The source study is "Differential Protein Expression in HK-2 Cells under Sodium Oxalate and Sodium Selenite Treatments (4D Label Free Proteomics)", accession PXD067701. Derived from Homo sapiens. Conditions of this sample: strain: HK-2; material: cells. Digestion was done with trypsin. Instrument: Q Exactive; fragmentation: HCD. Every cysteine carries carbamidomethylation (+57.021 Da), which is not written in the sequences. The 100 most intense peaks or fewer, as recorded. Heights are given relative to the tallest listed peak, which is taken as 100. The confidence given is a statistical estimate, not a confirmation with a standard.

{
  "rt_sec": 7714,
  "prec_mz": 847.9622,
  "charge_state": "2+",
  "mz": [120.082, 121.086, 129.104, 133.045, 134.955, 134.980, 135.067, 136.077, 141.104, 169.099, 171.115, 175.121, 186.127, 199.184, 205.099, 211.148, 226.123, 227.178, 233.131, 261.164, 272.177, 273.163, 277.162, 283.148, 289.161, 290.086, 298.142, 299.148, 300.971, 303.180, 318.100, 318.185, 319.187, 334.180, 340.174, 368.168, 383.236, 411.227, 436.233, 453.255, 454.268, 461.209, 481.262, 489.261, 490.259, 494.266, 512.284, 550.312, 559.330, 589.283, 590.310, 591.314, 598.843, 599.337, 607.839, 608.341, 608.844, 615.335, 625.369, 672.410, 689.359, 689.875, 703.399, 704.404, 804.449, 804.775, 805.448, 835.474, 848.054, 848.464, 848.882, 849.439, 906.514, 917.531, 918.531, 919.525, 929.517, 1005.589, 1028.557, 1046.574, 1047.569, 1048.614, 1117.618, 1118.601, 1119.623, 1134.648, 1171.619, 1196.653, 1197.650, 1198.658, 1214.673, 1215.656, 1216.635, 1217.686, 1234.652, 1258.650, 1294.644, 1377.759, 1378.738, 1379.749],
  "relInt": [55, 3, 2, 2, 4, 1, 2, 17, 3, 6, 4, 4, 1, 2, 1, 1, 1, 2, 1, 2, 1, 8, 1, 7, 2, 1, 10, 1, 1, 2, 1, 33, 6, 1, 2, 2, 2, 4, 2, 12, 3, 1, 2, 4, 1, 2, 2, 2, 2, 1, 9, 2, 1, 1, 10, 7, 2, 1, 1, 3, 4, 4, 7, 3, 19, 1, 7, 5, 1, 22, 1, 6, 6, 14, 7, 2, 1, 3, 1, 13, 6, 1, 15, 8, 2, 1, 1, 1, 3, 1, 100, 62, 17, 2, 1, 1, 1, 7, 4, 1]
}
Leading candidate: LGFYPAEITLTWQR
Match confidence: firm
Alternative assignments: nothing close
PTMs: none
Calculated monoisotopic mass: 1693.8828 Da
Precursor error: +16.0 ppm
Bond coverage: 12 of 13
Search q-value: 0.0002
Observed mass: 1693.910 Da
Termini: one end was not made by the enzyme
Explained peaks: y10 at 1214.673, imm(F) at 120.082, b3 at 318.185, y6 at 804.449, imm(Y) at 136.077, y9 at 1117.618, y7 at 917.531, y8 at 1046.574, int(PAE) at 298.142, y10 2+ at 607.839, y4 at 590.310, y6 isotope at 805.448, y7 isotope at 918.531, y10 2+ isotope at 608.341, y11 at 1377.759, y5 at 703.399, int(PA) at 169.099, b3 isotope at 319.187, y8 isotope at 1047.569, y11 2+ at 689.359, y3 at 489.261, int(PAEI) at 411.227, y1 at 175.121, b2 at 171.115, int(PA-CO) at 141.104, imm(F) isotope at 121.086, y10-NH3 at 1197.650, y5 isotope at 704.404, y4 isotope at 591.314, y9-H2O 2+ at 550.312, int(GFY) at 368.168, y2 at 303.180, y10 2+ 2nd isotope at 608.844, y10-H2O at 1196.653, int(YPAE) at 461.209, int(PAE) isotope at 299.148, y10-NH3 isotope at 1198.658, y10-H2O 2+ at 598.843, int(GF) at 205.099, y8-H2O at 1028.557